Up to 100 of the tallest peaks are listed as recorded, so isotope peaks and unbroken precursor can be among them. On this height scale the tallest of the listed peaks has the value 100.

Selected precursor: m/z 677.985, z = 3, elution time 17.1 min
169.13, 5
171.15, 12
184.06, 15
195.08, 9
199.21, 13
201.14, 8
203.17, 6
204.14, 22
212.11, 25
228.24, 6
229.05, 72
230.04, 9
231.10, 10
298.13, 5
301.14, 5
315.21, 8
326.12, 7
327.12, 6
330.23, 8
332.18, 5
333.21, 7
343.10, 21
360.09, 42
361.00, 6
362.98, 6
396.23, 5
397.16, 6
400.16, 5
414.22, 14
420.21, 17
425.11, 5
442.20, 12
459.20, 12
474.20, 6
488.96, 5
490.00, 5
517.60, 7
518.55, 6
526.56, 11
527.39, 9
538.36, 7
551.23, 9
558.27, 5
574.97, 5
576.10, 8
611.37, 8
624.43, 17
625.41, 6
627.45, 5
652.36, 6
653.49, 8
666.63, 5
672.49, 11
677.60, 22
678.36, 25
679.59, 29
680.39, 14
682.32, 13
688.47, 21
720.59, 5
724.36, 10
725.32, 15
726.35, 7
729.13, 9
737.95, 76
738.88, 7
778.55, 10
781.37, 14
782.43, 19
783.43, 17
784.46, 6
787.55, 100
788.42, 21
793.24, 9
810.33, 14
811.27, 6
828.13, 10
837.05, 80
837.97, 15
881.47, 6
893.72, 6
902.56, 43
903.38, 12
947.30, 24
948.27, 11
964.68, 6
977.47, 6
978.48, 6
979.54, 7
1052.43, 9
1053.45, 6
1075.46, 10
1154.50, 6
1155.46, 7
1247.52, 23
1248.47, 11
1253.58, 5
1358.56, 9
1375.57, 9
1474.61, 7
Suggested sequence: NNMVVVQGDKHQMMSEGK
Match confidence: near certain
Close rivals: n/a
Molecular formula: C82H138N26O28S3 | Bond coverage: 14 of 17 | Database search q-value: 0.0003
Identified fragments: 204.14 -> y2 +GK | 333.21 -> y3 +E | 420.21 -> y4 +S | 551.23 -> y5 +M | 682.32 -> y6 +M | 810.33 -> y7 +Q | 947.30 -> y8 +H | 474.20 -> y8++ | 1075.46 -> y9 +K | 1247.52 -> y11 +GD | 624.43 -> y11++ | 1375.57 -> y12 +Q | 688.47 -> y12++ | 1474.61 -> y13 +V | 737.95 -> y13++ | 787.55 -> y14++ +V | 837.05 -> y15++ +V | 902.56 -> y16++ +M | 229.05 -> b2 +NN | 360.09 -> b3 +M | 459.20 -> b4 +V | 558.27 -> b5 +V | 315.21 -> y3-H2O | 1358.56 -> y12-NH3 | 778.55 -> y14-H2O++ | 212.11 -> b2-NH3 | 343.10 -> b3-NH3 | 442.20 -> b4-NH3 | 201.14 -> a2 | 332.18 -> a3 | 361.00 -> b3 M+1 | 811.27 -> y7 M+1 | 948.27 -> y8 M+1 | 1248.47 -> y11 M+1

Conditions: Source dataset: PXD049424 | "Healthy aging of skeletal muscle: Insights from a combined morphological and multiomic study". The material is from Homo sapiens. Label-free proteomic profiling of healthy human skeletal muscle biopsies from two groups, to describe molecular differences in muscle under physiological conditions. The proteomes of the two groups were compared as part of a combined morphological, transcriptomic and proteomic study. Sample details: material: skeletal muscle biopsy; clinical group: healthy (no neuromuscular disorder); extract: whole tissue protein lysate, tryptic digest. The protein sample was treated with trypsin for digestion. Peptides were fragmented with HCD and the spectra were recorded on Orbitrap Fusion Lumos. Expect fragment mass errors of up to 0.5 m/z.